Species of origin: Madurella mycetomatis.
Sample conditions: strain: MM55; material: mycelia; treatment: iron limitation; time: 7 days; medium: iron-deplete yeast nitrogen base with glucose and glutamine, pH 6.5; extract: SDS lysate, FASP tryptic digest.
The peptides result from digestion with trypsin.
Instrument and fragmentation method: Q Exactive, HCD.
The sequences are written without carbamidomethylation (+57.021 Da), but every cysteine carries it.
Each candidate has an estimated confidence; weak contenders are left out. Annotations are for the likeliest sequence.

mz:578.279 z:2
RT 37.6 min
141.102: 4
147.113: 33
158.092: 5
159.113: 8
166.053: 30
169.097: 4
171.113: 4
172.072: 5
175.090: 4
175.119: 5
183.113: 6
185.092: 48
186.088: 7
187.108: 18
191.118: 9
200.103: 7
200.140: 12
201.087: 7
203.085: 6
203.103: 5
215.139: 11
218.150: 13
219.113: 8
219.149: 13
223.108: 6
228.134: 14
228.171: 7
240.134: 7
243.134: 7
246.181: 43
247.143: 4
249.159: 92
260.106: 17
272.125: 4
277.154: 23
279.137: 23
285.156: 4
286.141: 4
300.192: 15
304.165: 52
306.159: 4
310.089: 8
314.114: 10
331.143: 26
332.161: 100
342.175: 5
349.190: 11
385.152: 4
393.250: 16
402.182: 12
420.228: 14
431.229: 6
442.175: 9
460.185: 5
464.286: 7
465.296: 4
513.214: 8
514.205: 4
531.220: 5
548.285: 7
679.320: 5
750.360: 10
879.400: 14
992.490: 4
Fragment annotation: y1 = 147.113; y2 = 218.150; y3 = 349.190; y4 = 420.228; y5 = 548.285; y6 = 679.320; y7 = 750.360; y8 = 879.400; y9 = 992.490; b2 = 277.154; y2-18 = 200.140; y3-17 = 332.161; a2 = 249.159; internal-AMQ = 331.143; internal-AMQA = 402.182; internal-EAMQ = 460.185
Interpretation: YLEAMQAMAK
Conf.: 99%
PTMs: none
Molecular formula: C50H82N12O15S2
Calculated monoisotopic mass: 1154.5464 Da
Backbone bonds with an ion: 9 of 9
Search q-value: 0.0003
From protein: Stomatin-like protein 3 (MMYC01_201961, A0A175WGS6)
Residues: 278-287
Measured neutral mass: 1154.543 Da
Order not shown by the fragments: none